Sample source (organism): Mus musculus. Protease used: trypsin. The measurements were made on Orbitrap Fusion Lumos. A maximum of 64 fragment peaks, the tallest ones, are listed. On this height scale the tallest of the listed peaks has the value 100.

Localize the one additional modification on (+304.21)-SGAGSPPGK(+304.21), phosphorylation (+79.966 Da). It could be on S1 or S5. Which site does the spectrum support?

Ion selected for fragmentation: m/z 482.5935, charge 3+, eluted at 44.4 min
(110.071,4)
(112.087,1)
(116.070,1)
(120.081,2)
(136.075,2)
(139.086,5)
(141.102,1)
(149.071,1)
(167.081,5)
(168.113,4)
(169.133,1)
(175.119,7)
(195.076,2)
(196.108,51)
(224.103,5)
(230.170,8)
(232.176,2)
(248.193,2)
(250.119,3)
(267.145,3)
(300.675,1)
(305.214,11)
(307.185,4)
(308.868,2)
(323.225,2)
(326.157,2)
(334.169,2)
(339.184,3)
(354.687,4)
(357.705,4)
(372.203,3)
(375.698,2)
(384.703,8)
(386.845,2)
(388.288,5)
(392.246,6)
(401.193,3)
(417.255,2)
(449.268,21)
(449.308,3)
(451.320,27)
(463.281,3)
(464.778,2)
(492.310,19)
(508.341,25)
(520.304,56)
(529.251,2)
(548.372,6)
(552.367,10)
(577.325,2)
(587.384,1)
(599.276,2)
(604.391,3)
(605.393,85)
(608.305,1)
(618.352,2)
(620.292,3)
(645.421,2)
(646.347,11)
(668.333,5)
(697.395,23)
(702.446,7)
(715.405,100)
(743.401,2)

The ions b1 at 392.246, b2 at 449.268 and b3 at 520.304 fit S5 and not S1. Site assignment: S5 ((+304.21)-SGAGS(+79.97)PPGK(+304.21)).

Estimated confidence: 99%
Identified fragments: 605.393 = y3, 520.304 = b3, 451.320 = y1, 508.341 = y2, 449.268 = b2, 492.310 = a3, 305.214 = whole tag, 646.347 = b5-H3PO4, 702.446 = y4, 392.246 = b1, 577.325 = b4, 743.401 = b6-H3PO4, 587.384 = y3-H2O